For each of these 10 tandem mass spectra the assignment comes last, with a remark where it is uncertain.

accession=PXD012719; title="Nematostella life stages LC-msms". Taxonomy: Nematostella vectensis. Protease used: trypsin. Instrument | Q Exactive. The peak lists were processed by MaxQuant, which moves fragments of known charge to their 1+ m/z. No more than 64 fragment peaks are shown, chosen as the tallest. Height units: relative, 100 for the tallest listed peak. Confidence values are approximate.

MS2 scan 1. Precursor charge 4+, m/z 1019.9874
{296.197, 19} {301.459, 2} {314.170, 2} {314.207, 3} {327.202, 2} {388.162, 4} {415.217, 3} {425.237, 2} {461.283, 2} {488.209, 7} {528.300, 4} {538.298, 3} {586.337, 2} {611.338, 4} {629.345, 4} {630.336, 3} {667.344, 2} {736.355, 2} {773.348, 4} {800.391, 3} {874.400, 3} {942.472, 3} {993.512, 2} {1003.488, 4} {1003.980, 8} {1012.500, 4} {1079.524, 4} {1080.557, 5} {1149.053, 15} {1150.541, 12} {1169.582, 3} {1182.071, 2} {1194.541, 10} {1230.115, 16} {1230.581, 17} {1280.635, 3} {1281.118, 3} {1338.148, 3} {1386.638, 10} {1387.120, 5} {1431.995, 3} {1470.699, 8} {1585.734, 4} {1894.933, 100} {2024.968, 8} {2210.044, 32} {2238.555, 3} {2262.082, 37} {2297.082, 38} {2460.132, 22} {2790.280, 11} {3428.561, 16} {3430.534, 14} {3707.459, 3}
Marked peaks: y4 538.298, y5 667.344, y7 942.472, y8 1079.524, y9 1194.541, y11 1470.699, y12 1585.734, y15 1894.933, y16++ 1012.500, y17 2210.044, y18 2297.082, y18++ 1149.053, y19 2460.132, y19++ 1230.581, y20++ 1281.118, y21++ 1338.148, y22 2790.280, b3 314.207, b5 528.300, b6 629.345, y16-H2O++ 1003.488, y16-NH3++ 1003.980, y22-H2O++ 1386.638, y22-NH3++ 1387.120, y29-NH3 3430.534, b3-H2O 296.197, b6-H2O 611.338, b12-H2O 1169.582, int VVD 314.170, int TVVD 415.217, int PIVD 425.237
Interpretation: LTVVDTPGFADAVDNTYSWEPIVDYIDHQFESYLR via the M+1 peak (0.98)

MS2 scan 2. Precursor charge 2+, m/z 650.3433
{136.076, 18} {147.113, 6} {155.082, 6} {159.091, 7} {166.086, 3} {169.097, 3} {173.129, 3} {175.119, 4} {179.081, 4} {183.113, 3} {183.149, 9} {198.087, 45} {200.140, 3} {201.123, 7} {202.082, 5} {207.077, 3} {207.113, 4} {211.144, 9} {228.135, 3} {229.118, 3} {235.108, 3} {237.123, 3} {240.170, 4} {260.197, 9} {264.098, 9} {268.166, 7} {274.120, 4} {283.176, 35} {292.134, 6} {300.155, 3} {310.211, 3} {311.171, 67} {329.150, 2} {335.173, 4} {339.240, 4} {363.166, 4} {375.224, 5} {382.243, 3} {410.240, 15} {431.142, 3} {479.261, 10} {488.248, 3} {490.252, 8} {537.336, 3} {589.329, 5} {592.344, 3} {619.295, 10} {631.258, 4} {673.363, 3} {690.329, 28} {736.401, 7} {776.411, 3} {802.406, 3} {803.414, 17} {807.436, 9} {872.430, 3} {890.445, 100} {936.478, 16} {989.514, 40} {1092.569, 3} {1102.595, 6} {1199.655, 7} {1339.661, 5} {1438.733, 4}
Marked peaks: y1 147.113, y2 260.197, y3 375.224, y4 490.252, y5 619.295, y6 690.329, y7 803.414, y8 890.445, y9 989.514, y10 1102.595, y11 1199.655, b2 198.087, b3 311.171, b4 410.240, y8-H2O 872.430, b5-H2O 479.261, b6-H2O 592.344, a3 283.176, a4 382.243, int SL-CO 173.129, int SL-H2O 183.113, int PL-CO 183.149, int SL 201.123, int PL 211.144, int DL 229.118, int PLV 310.211, int AEDD 431.142
Interpretation: (+43.01)-GPLVSLAEDDLK (0.90)

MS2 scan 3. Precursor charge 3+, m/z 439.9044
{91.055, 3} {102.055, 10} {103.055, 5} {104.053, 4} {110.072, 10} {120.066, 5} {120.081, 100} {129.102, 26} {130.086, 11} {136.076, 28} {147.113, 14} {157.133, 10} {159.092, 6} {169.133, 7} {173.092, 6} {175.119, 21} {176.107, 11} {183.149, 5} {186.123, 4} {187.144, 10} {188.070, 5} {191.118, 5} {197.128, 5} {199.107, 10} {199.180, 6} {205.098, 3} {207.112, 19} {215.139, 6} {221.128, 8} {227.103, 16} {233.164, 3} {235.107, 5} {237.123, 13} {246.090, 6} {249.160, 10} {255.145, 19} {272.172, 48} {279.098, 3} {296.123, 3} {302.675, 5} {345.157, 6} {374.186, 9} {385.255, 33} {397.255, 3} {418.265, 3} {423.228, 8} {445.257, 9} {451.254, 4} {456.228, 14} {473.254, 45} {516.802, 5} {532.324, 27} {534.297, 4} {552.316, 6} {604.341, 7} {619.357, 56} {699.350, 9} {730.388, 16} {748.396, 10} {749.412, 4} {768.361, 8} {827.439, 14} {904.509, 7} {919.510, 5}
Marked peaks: y1 175.119, y2 272.172, y3 385.255, y4 532.324, y5 619.357, y6 748.396, y7++ 423.228, b3 374.186, b4 473.254, b6 699.350, y2-NH3 255.145, y6-H2O 730.388, y7-H2O 827.439, b4-NH3 456.228, a4 445.257, int VP-CO 169.133, int VP 197.128, int PE-CO 199.107, int SF-CO 207.112, int PE 227.103, int SF 235.107, int MN 246.090, int MNV 345.157, E immonium 102.055, M immonium 104.053, F immonium 120.081
Interpretation: KMNVPESFLPR (0.99)

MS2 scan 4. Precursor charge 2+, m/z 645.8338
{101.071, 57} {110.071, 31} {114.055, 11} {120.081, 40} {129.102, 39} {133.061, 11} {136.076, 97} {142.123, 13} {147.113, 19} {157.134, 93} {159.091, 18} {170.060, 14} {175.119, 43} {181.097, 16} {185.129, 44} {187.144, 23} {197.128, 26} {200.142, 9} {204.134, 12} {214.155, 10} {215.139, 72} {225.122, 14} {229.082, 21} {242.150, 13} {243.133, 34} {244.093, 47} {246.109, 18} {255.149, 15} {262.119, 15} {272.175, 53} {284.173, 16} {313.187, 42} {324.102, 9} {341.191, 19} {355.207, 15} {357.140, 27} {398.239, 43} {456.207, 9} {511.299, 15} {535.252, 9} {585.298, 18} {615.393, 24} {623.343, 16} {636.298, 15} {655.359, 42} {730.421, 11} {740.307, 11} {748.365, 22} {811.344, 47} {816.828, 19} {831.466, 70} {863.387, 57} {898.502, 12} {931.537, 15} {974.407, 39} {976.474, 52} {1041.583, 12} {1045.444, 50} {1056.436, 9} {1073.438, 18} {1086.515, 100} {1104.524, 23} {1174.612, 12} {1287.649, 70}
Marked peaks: y1 147.113, y2 284.173, y3 355.207, y5 585.298, y6 748.365, y7 863.387, y8 976.474, y9 1104.524, b2 185.129, b3 313.187, y1-H2O 129.102, y9-H2O 1086.515, a2 157.134, Q immonium 101.071, H immonium 110.071, Y immonium 136.076
Interpretation: AIQLDYTEAHK via the M+2 peak (0.99)

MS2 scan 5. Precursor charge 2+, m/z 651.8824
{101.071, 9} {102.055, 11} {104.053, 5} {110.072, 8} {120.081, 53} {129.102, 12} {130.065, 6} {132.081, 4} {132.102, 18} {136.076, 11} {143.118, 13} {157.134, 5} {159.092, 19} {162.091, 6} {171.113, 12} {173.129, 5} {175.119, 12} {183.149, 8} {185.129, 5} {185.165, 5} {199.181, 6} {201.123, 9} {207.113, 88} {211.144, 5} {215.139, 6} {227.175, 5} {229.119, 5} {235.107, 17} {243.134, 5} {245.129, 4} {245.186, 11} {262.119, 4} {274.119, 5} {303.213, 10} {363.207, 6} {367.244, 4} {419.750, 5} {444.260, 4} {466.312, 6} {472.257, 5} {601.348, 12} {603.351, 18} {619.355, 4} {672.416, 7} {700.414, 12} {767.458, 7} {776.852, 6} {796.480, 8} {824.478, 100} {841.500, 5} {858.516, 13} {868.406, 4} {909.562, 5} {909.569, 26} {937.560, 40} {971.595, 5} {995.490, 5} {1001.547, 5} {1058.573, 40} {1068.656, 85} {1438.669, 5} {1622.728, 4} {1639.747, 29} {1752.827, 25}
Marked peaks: y1 132.102, y2 245.186, y6 603.351, y8 858.516, y9 971.595, y10 1068.656, b2 235.107, b5 601.348, b6 700.414, b9 1001.547, b10 1058.573, y2-H2O 227.175, y8-NH3 841.500, a2 207.113, a6 672.416, int GL-CO 143.118, int GL 171.113, int PI-CO 183.149, int PI 211.144, int FP 245.129, int GFG 262.119, int PIR 367.244, int PIRV 466.312, int PGFGL 472.257, F immonium 120.081
Interpretation: SFPIRVPGFGLL (0.99)

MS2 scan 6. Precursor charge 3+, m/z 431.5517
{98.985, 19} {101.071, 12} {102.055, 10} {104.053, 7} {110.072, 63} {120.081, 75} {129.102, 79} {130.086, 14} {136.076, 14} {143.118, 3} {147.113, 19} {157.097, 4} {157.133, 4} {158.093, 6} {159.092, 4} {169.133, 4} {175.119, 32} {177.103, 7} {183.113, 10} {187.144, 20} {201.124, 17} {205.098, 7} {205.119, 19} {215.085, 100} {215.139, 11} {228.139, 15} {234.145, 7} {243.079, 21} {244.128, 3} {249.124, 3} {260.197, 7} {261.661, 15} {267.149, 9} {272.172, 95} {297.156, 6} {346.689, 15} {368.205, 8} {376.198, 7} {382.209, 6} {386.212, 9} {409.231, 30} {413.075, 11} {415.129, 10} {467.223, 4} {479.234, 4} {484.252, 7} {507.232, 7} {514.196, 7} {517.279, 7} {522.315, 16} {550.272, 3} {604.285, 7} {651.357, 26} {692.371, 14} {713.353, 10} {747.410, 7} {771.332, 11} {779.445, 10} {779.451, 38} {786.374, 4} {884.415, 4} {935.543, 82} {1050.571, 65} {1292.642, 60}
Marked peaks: y1 175.119, y2 272.172, y3 409.231, y3++ 205.119, y4 522.315, y4++ 261.661, y5 651.357, y6 779.451, y8 935.543, y9 1050.571, b2 243.079, b4 415.129, b5 514.196, b7 771.332, b8 884.415, y1-NH3 158.093, y9-NH3++ 517.279, a2 215.085, precursor 1292.642, int GV-CO 129.102, int GV 157.097, E immonium 102.055, H immonium 110.072
Interpretation: C(+39.99)VDGVKEIHPR (0.75)

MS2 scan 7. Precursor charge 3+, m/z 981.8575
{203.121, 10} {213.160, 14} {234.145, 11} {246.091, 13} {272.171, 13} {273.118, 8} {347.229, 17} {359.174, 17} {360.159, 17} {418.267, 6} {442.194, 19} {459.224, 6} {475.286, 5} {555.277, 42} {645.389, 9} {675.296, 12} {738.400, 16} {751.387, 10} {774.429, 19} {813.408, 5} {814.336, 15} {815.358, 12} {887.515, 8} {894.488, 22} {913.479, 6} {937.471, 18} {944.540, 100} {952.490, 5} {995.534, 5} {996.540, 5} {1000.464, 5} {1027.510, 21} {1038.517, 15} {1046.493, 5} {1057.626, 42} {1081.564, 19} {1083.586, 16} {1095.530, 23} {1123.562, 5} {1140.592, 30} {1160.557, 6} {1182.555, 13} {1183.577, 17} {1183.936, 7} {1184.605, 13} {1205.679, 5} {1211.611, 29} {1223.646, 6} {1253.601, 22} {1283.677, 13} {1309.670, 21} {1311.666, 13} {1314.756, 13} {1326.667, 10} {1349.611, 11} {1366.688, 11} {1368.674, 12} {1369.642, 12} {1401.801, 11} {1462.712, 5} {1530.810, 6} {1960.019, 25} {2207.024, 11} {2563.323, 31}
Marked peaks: y3 347.229, y4 418.267, y6 645.389, y7 774.429, y8 887.515, y9 944.540, y10 1057.626, y13 1314.756, y14 1401.801, b2 213.160, b9 813.408, b11 1027.510, b12 1140.592, b13 1326.667, b12-NH3 1123.562, int QSG 273.118
Interpretation: IVVGSDNGAVDIWSQSGSLLGLENLASLK via the M+1 peak (0.98)

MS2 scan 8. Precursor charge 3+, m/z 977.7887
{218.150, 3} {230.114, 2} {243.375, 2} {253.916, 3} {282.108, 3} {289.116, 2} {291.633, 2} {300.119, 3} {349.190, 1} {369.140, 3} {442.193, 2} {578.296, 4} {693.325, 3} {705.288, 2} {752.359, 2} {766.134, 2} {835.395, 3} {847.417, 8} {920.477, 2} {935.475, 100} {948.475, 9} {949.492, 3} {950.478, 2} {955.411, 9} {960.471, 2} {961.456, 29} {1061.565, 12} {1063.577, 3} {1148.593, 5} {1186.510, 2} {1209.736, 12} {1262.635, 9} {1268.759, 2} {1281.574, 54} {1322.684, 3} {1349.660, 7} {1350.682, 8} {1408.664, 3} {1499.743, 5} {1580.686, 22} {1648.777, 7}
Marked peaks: y2 218.150, y3 349.190, y5 578.296, y6 693.325, y8 955.411, y11 1281.574, y14 1580.686, b7 835.395, b8 948.475, b9 1061.565, b10 1148.593, b11 1262.635, b12 1349.660, b15 1648.777, a8 920.477, int TQ 230.114, int PSD-H2O 282.108, int SNS 289.116, int PSD 300.119, int DPTQ 442.193
Interpretation: YADLRDTILSNSPSDPTQDFDTQMAK via the M+2 peak (0.90)

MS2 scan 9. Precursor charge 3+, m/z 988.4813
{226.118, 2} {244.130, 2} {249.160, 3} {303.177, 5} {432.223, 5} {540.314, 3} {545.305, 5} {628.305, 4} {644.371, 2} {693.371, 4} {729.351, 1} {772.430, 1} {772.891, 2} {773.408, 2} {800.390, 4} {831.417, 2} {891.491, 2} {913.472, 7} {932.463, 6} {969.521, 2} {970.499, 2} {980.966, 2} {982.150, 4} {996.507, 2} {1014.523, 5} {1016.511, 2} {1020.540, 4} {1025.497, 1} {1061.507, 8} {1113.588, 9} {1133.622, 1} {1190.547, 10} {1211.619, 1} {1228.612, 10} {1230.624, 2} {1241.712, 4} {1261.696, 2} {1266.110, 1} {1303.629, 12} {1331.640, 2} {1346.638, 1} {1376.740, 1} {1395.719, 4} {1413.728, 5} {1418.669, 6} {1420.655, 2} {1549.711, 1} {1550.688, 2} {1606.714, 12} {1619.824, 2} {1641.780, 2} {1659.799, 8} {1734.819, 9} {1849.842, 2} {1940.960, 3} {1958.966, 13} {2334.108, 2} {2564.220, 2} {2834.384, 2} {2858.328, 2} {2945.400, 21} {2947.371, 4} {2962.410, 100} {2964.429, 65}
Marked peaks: y2 303.177, y3 432.223, y4 545.305, y5 644.371, y6 772.430, y7 932.463, y8 1061.507, y9 1190.547, y10 1303.629, y11 1418.669, y12 1549.711, y13 1606.714, y14 1734.819, y15 1849.842, b5 628.305, b6 729.351, b7 800.390, b8 913.472, b9 1014.523, b10 1113.588, b11 1228.612, b13 1413.728, b14++ 772.891, b15 1659.799, b22++ 1266.110, b9-H2O 996.507, b13-H2O 1395.719, b15-H2O 1641.780, precursor-H2O+++ 982.150, precursor 2962.410
Interpretation: ENRLDTALTVDKGMDLEEC(+57.02)QVIEQR via the M+1 peak (0.99)

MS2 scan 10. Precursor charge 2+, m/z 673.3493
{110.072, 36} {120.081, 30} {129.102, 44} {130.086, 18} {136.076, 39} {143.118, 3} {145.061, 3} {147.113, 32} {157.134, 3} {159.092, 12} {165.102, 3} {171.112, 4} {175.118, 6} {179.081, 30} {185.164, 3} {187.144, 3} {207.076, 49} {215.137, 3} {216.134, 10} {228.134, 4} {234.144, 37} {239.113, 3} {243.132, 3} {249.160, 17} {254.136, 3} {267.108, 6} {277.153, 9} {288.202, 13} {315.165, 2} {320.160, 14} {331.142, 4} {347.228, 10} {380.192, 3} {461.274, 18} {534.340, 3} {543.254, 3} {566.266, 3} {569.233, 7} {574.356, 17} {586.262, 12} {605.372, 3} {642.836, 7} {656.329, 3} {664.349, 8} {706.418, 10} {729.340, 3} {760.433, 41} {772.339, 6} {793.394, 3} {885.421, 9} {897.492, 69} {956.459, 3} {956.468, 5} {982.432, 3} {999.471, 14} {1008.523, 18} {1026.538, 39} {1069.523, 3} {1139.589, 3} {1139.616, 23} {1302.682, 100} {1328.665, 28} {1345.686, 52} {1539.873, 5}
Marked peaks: y1 147.113, y2 234.144, y3 347.228, y4 461.274, y5 574.356, y6 760.433, y7 897.492, y8 1026.538, y9 1139.616, b1 207.076, b2 320.160, b4 586.262, b5 772.339, b6 885.421, b7 999.471, y1-H2O 129.102, y1-NH3 130.086, y2-H2O 216.134, y8-H2O 1008.523, b7-NH3 982.432, a1 179.081, precursor-H2O++ 664.349, precursor 1345.686, int LE-CO 215.137, int LN 228.134, int EH-CO 239.113, int LE 243.132, int EH 267.108, int NLS 315.165, int LEH 380.192, H immonium 110.072, Y immonium 136.076, W immonium 159.092
Interpretation: (+43.01)-YLEHWLNLSK (0.85)